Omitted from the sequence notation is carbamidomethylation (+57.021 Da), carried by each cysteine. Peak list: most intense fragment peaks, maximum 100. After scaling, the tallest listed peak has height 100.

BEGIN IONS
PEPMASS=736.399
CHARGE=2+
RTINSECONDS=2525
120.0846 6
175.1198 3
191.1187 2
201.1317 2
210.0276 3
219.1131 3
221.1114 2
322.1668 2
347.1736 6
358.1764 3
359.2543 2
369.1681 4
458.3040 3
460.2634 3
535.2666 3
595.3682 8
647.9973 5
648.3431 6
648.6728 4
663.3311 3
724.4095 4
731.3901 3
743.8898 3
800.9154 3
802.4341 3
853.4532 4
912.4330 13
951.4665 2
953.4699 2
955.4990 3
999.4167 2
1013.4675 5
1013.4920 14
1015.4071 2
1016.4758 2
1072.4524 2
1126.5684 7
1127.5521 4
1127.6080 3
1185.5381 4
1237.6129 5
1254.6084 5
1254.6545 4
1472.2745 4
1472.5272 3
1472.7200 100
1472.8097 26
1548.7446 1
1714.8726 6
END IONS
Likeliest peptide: FAQLCEKHGILR (confidence 90%)
PTMs: only the fixed ones; Monoisotopic mass: 1470.7766 Da; Intensity explained: 9%; Bonds covered: 6 of 11; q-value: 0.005
Assigned peaks: y1 (175.1198), a2 (191.1187), b2 (219.1131), b3 (347.1736), y4 (458.3040), b4 (460.2634), y5 (595.3682)

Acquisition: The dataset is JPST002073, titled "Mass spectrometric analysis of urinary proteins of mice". This one is from Mus musculus. Enzyme used for proteolysis: trypsin. Spectrometer: TripleTOF 5600.